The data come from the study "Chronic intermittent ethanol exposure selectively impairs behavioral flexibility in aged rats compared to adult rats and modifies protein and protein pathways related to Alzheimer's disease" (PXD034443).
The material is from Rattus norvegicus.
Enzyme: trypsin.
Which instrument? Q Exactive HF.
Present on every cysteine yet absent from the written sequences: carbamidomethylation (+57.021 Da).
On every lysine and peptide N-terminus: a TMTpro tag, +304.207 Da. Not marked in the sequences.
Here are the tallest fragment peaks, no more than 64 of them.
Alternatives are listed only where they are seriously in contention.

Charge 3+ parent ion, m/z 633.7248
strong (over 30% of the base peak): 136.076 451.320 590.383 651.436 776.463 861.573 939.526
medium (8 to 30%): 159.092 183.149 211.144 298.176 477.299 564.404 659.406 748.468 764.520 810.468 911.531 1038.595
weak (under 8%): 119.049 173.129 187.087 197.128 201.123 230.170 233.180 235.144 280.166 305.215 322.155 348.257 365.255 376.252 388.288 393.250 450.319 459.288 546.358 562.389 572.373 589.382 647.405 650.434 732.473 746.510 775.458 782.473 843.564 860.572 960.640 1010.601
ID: ATLWYVPLSLK
Posterior probability: 99%
Formula: C80[13C]14H149N15[15N]4O21 | Monoisotopic mass: 1898.1527 Da | Precursor mass error: -0.0 ppm | Intensity explained: 92% | Bonds covered: 10 of 10 | Protein: Cytosolic acyl coenzyme A thioester hydrolase (Acot7, Q64559) | Protein positions: 159-169
Annotated peaks:
776.46 b4+
861.57 y5+
136.08 imm Y
590.38 b3+
939.53 b5+
651.44 y3+
451.32 y1+
183.15 int PL-CO
159.09 imm W
564.40 y2+
1038.60 b6+
764.52 y4+
748.47 a4+
477.30 b2+
211.14 int PL
911.53 a5+
298.18 int PLS
376.25 b1+
843.56 y5-H2O+
280.17 int PLS-H2O
572.37 b3-H2O+
562.39 a3+
305.22 intact tag
1010.60 a6+
960.64 y6+
173.13 int LS-CO
201.12 int LS
459.29 b2-H2O+
746.51 y4-H2O+
348.26 a1+
197.13 int VP